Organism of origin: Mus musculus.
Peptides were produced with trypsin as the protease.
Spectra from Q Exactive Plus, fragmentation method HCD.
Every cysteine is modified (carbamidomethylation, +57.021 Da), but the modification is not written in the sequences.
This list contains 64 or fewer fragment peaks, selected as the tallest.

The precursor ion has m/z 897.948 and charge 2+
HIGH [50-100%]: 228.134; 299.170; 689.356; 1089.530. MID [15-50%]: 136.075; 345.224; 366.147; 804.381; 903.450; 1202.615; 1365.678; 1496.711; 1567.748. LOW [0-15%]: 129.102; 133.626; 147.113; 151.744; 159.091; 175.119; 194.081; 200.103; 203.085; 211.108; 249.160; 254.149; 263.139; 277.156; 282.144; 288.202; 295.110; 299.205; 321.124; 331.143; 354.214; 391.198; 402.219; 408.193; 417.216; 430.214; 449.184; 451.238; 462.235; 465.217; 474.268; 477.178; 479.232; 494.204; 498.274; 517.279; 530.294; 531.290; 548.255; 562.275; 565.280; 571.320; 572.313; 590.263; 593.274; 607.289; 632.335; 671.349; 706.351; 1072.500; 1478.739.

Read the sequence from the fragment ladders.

The precursor at m/z 897.948 with charge 2+ has a neutral mass of 1793.881 Da.

From the C-terminus, the y series, with water plus one proton (19.018) as its origin:
y1 175.119: +156.101 = R
y2 288.202: +113.083 = L/I
y3 345.224: +57.022 = G
y4 474.268: +129.044 = E
y5 531.290: +57.022 = G
y6 632.335: +101.045 = T
y7 689.356: +57.021 = G
y8 804.381: +115.025 = D
y9 903.450: +99.069 = V
y10 1089.530: +186.080 = W
y11 1202.615: +113.085 = L/I
y12 1365.678: +163.063 = Y
y13 1496.711: +131.033 = M
y14 1567.748: +71.037 = A
Difference between MH+ and the last y ion: 227.14 = a gap consistent with A + R, or L/I + N, or Q + V

b series, read from the N-terminus, beginning at a proton (1.007):
b2 228.134: +227.127 = a gap consistent with A + R, or L/I + N, or Q + V
b3 299.170: +71.036 = A
b4 430.214: +131.044 = M
b5 593.274: +163.060 = Y
b6 706.351: +113.077 = L/I

Result: <gap 227.127>AMYLWVDGTGEGLR, incomplete where a mass is shown. Read L as L or I.

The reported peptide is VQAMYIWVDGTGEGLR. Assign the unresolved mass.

- VQ: calculated 227.127, observed 227.127
Its calculated mass is 1793.877 Da, and the precursor gives 1793.881.

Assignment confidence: 0.99
Fragment matches:
* 136.075 = imm(Y)
* 159.091 = imm(W)
* 175.119 = y1
* 200.103 = int. QA
* 203.085 = int. AM
* 211.108 = b2-NH3
* 228.134 = b2
* 249.160 = int. YI-CO
* 277.156 = int. YI
* 282.144 = b3-NH3
* 288.202 = y2
* 295.110 = int. MY
* 299.170 = b3
* 331.143 = int. QAM
* 345.224 = y3
* 366.147 = int. AMY
* 402.219 = a4
* 408.193 = int. MYI
* 430.214 = b4
* 474.268 = y4
* 479.232 = int. AMYI
* 494.204 = int. QAMY
* 531.290 = y5
* 565.280 = a5
* 593.274 = b5
* 632.335 = y6
* 671.349 = y7-H2O
* 689.356 = y7
* 706.351 = b6
* 804.381 = y8
* 903.450 = y9
* 1072.500 = y10-NH3
* 1089.530 = y10
* 1202.615 = y11
* 1365.678 = y12
* 1496.711 = y13
* 1567.748 = y14